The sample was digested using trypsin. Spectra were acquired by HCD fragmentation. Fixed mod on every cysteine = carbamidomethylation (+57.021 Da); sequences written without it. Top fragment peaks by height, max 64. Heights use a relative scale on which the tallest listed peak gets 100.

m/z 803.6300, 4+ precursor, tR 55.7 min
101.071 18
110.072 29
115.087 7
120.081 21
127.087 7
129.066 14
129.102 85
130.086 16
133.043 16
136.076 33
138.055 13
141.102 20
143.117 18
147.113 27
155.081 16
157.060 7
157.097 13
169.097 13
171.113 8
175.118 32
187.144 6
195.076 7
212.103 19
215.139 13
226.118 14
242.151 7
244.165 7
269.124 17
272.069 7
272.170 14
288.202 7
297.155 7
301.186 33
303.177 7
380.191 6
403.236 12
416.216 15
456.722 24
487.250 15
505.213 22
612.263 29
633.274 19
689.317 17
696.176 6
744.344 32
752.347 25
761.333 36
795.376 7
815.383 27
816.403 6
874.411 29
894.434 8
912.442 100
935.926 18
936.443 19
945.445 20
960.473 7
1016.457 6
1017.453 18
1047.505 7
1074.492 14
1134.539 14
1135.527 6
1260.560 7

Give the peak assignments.
147.11 -> y1; 244.17 -> y2; 301.19 -> y3; 416.22 -> y4; 487.25 -> y5; 744.34 -> y8; 815.38 -> y9; 912.44 -> y10; 456.72 -> y10^2; 505.21 -> b4; 633.27 -> b5; 761.33 -> b6; 874.41 -> b7; 945.45 -> b8; 1074.49 -> b9; 1260.56 -> b11; 752.35 -> b13^2; 935.93 -> b18^2; 129.10 -> y1-18; 130.09 -> y1-17; 894.43 -> y10-18; 212.10 -> a2; 127.09 -> int PG-28; 129.07 -> int AG; 141.10 -> int AP-28; 155.08 -> int PG; 169.10 -> int AP; 226.12 -> int PAG; 242.15 -> int QL; 269.12 -> int PGGG; 297.16 -> int APAG; 101.07 -> imm Q; 110.07 -> imm H

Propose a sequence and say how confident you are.
* (pyro)-QQHQQQLAEDAKDVPGGGPSSSAPAGAEADGPK (99%)

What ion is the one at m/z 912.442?
Ion y10 is the peak at m/z 912.442: the last 10 residues (PAGAEADGPK), charge 1+.

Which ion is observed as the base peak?
Peak m/z 912.442 -> y10: the last 10 residues (PAGAEADGPK), charge 1+.